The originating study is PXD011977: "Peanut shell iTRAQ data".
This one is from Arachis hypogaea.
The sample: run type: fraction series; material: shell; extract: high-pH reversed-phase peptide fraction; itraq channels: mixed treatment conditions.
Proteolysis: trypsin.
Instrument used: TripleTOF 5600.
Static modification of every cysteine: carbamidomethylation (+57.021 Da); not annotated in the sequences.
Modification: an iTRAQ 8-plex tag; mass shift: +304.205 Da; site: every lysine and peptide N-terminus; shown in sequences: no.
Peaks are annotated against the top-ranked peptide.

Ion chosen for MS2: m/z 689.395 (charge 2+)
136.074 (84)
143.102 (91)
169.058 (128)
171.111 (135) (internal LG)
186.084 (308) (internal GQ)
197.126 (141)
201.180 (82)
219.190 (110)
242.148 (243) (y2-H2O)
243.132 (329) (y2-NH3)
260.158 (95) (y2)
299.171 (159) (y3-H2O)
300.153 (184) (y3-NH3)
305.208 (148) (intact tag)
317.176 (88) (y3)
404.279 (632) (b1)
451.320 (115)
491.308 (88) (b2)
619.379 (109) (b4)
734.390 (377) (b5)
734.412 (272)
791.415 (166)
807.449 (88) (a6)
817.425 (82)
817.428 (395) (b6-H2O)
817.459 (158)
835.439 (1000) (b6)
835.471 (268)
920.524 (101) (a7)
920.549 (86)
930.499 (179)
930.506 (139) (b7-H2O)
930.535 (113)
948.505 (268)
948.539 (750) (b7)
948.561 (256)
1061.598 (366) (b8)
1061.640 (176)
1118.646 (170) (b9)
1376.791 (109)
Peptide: VSGADTILGQI [0.99]
Explained intensity: 67%
Backbone bonds with an ion: 8 of 10
Order not shown by the fragments: G3-A4, Q10-I11